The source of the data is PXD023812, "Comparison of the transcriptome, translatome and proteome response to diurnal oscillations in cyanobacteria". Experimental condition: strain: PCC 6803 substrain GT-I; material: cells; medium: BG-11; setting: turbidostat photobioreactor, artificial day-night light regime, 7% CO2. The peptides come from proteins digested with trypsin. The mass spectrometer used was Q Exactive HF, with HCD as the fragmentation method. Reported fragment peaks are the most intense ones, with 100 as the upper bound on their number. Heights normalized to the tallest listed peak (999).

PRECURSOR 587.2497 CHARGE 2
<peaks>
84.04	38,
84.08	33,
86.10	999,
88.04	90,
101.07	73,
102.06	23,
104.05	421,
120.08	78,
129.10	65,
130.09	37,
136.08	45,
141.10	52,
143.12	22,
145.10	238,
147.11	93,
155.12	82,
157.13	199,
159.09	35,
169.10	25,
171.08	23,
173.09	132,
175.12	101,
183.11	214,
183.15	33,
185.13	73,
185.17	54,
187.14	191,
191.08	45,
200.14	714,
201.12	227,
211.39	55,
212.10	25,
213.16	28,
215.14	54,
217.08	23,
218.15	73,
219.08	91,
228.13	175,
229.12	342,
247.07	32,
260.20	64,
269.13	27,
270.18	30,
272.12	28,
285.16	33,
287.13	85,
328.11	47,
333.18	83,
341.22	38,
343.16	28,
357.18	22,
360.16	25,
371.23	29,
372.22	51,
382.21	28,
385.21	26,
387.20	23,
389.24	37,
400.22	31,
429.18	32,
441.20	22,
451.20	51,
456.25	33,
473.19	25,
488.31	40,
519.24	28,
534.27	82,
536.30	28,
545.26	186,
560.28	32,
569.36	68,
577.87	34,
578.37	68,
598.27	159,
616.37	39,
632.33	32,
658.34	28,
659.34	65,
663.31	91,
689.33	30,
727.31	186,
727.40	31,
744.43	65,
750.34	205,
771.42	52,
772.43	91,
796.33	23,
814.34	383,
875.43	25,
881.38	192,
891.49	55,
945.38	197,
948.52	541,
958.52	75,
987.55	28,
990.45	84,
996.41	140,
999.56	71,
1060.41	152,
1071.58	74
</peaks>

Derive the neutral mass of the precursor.
The expression (m/z − 1.00728) × 2 evaluates to 1172.485 Da.

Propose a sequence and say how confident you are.
LDMSEFM(+15.99)ER
Certainty: secure

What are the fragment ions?
86.10 is Imm-L/I, 104.05 is Imm-M, 814.34 is y6, 229.12 is b2, 201.12 is a2, 750.34 is y6-CH4SO, 945.38 is y7, 881.38 is y7-CH4SO, 727.31 is y5, 598.27 is y4, 1060.41 is y8, 996.41 is y8-CH4SO, 175.12 is y1, 663.31 is y5-CH4SO, 88.04 is Imm-D, 287.13 is y2-NH3, 534.27 is y4-CH4SO, 120.08 is Imm-F, 451.20 is y3, 84.04 is Imm-E-H2O, 429.18 is b4-H2O, 360.16 is b3, 473.19 is y7++, 102.06 is Imm-E, 387.20 is y3-CH4SO, 796.33 is y6-H2O, 441.20 is y7-CH4SO++

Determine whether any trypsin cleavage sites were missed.
None present.